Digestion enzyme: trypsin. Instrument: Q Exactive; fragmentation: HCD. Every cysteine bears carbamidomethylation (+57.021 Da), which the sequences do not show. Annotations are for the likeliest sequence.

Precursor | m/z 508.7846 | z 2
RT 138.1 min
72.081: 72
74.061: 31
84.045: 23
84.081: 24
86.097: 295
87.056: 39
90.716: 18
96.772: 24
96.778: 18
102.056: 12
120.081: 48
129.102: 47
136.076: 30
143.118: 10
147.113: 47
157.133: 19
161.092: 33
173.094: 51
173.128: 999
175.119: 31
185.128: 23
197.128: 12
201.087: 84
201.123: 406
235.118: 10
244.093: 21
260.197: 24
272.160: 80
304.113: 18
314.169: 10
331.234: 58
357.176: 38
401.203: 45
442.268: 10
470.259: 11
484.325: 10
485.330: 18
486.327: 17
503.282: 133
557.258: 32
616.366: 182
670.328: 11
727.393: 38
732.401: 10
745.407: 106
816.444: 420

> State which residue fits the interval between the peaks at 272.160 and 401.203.
The residue mass of glutamate (E) is 129.043, which matches the gap of 129.043.

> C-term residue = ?
Residue: lysine (K).

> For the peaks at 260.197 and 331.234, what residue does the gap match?
The gap amounts to 71.037; the matching residue is alanine (A) at residue mass 71.037.

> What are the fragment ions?
147.113  y1 +K
260.197  y2 +L
331.234  y3 +A
503.282  y5 +GD
616.366  y6 +I
745.407  y7 +E
816.444  y8 +A
201.123  b2 +SL
272.160  b3 +A
401.203  b4 +E
129.102  y1-H2O
727.393  y7-H2O
173.128  a2
157.133  int. LA-CO
173.094  int. AE-CO
185.128  int. LA
201.087  int. AE
244.093  int. GDA
314.169  int. LAE
357.176  int. IGDA
84.045  imm. E-H2O
84.081  imm. K-NH3
86.097  imm. L/I
102.056  imm. E

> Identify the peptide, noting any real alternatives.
{"SLAEIGDALK": "99%"}

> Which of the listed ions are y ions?
y1, y2, y3, y5, y6, y7 and y8.

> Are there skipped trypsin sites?
Missed cleavages: none.

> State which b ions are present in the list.
b2, b3 and b4.

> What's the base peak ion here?
At m/z 173.128: a2, corresponding to the first 2 residues (SL), charge 1+, minus CO.